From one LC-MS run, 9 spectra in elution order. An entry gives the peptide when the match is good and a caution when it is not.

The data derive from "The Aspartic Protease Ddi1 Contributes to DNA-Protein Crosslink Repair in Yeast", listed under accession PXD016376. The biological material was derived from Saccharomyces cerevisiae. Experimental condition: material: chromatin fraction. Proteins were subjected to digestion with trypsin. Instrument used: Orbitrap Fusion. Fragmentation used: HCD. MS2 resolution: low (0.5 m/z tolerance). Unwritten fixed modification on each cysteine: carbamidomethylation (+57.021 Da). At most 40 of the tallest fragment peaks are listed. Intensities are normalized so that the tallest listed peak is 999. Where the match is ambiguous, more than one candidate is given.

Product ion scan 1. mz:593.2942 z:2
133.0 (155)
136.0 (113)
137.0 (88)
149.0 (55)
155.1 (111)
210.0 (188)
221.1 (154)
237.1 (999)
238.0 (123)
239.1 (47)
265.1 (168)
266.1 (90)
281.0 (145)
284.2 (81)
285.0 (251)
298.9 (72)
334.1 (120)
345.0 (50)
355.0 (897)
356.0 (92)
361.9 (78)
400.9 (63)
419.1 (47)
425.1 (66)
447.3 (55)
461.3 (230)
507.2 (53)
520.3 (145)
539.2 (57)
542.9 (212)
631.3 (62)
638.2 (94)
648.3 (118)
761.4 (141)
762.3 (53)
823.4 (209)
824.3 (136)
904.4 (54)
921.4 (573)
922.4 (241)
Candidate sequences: unknown

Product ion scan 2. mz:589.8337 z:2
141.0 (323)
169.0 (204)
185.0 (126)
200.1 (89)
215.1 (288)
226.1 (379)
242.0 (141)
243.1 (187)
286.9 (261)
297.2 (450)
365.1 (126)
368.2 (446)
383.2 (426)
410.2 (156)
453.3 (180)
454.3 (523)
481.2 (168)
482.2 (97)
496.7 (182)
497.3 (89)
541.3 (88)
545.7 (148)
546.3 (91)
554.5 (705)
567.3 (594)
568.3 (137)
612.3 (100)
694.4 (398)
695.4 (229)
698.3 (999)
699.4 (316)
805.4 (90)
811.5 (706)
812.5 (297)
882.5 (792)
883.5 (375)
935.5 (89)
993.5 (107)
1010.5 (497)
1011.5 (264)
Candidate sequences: none found

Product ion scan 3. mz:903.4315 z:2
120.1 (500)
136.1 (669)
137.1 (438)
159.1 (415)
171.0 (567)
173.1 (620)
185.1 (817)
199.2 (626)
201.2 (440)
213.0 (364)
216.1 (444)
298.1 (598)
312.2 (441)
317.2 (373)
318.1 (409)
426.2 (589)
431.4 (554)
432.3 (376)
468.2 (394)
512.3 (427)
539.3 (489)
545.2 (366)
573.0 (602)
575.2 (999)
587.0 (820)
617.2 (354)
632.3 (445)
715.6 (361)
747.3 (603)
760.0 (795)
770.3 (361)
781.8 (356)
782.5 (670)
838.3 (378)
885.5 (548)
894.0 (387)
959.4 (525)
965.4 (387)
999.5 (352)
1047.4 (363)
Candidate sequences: unidentified

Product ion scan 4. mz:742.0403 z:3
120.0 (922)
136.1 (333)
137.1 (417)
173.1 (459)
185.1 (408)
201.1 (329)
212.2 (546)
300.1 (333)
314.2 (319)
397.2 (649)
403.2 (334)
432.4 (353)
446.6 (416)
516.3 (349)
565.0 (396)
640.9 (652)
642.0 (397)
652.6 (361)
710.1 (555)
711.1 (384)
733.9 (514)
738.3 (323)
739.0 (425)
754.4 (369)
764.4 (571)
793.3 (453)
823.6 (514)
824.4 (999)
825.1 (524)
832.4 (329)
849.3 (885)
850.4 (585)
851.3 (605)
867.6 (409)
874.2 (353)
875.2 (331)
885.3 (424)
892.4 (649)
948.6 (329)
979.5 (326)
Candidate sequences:
1) LSVRPSNMFNVNTPEYLDK 70%
Interpreted peaks: y6 at 764.4; y8 at 979.5; y13++ at 793.3; b2 at 201.1; b3 at 300.1; b7 at 754.4; a2 at 173.1; b8 or y15++ at 885.3; F immonium at 120.0; Y immonium at 136.1

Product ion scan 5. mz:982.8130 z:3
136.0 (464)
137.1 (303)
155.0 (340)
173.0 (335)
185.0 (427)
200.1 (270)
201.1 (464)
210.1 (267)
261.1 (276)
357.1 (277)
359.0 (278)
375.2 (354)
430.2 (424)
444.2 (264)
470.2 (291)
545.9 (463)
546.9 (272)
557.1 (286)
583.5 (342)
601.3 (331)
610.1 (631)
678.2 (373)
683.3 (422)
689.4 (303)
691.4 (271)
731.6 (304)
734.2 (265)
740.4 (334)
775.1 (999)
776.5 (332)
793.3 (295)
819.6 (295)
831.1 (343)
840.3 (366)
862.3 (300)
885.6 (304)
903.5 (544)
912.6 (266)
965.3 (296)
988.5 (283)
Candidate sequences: none found

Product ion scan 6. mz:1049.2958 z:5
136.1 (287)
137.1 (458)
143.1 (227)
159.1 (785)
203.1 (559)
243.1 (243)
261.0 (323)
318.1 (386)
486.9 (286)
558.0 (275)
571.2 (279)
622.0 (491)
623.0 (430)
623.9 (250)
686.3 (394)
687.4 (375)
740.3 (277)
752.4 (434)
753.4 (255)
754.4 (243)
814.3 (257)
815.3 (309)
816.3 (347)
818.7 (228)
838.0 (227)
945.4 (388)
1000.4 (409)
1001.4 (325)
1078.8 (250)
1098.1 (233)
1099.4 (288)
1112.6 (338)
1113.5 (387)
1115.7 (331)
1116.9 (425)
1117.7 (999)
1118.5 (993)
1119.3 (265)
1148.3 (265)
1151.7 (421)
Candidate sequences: unidentified

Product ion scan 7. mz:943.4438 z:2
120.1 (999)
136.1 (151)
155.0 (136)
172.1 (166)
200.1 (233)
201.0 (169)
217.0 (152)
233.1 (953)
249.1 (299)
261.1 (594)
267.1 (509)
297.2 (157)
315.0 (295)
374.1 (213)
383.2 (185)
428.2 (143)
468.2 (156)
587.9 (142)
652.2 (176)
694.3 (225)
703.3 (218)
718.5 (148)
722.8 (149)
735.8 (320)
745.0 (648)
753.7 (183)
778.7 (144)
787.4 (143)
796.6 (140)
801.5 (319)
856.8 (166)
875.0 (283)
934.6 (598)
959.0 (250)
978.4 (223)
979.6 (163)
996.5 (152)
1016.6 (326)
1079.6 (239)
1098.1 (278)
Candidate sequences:
1) QADIGEYLRDEDTLFT 95%
Interpreted peaks: y2 at 267.1; y8 at 996.5; b2 at 200.1; b3 at 315.0; b4 at 428.2; b12++ at 703.3; y2-H2O at 249.1; y8-H2O at 978.4; b3-H2O at 297.2; b5-NH3 at 468.2; a2 at 172.1; precursor-H2O++ at 934.6; Y immonium at 136.1; y8-H2O M+1 at 979.6

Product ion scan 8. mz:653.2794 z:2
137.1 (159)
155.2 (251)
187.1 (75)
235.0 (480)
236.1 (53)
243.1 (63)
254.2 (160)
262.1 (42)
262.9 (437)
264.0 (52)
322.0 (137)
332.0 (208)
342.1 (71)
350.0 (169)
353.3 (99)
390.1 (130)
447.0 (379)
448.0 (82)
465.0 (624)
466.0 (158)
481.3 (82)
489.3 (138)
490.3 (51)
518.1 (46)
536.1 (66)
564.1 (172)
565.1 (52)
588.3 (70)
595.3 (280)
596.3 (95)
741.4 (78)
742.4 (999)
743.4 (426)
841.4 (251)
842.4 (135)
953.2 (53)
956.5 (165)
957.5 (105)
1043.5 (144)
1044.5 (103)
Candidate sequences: not identified

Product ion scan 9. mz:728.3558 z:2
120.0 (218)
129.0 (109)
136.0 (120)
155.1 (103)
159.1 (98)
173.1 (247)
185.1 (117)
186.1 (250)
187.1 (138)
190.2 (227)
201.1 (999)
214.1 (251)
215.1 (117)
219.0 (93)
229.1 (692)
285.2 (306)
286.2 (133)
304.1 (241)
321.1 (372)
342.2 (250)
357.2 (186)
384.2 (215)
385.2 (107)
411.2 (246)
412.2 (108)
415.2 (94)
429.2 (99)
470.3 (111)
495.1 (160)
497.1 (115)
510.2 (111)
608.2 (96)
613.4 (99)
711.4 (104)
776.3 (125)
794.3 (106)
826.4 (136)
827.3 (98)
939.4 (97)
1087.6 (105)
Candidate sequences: not identified